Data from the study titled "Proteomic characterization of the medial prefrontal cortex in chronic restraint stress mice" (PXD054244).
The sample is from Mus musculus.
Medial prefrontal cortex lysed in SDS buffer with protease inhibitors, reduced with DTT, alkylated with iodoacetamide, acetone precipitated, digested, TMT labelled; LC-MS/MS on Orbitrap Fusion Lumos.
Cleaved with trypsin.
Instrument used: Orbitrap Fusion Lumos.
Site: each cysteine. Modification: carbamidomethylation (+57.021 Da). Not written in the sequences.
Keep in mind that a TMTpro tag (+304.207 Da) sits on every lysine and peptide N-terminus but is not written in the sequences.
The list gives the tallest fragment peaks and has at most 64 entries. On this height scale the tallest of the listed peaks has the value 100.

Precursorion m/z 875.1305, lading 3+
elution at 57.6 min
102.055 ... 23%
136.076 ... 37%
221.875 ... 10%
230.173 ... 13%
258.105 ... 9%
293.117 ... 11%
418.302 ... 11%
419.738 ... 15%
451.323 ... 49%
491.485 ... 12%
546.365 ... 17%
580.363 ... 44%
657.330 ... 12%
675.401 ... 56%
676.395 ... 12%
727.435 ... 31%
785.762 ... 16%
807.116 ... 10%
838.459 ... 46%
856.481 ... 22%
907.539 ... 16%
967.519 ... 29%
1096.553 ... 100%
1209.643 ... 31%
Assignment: LQEYEEIIQSTEEFEK (almost certain, 99%)
Modifications: only the fixed ones
Error: +5.1 ppm
Matched intensity: 83%
Bonds covered: 11 of 15
Species: Mus musculus
Residues whose order the peaks leave open: I8-E12
Fragment annotation: y1 at 451.323 | y2 at 580.363 | y3 at 727.435 | y4 at 856.481 | b1 at 418.302 | b2 at 546.365 | b3 at 675.401 | b4 at 838.459 | b5 at 967.519 | b6 at 1096.553 | b7 at 1209.643 | y4-H2O++ at 419.738 | int(EY) at 293.117 | immonium E at 102.055 | immonium Y at 136.076